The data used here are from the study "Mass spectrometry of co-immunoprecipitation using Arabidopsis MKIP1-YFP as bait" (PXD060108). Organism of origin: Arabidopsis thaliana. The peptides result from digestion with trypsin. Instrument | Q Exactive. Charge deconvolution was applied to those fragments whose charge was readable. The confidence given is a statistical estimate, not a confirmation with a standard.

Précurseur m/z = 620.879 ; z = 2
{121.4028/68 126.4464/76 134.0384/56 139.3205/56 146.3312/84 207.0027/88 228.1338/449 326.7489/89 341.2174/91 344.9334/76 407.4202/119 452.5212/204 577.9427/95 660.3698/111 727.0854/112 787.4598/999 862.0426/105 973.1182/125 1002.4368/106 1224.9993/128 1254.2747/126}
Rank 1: LNLIPIESTLK, probability 90%
Elemental formula: C57H101N13O17
Monoisotopic mass: 1239.7438 Da
Observed mass: 1239.743 Da
Residues the ladder does not order: L1-N2, P5-K11
Fragment annotation: {"787.4598": "y7", "228.1338": "b2", "341.2174": "b3"}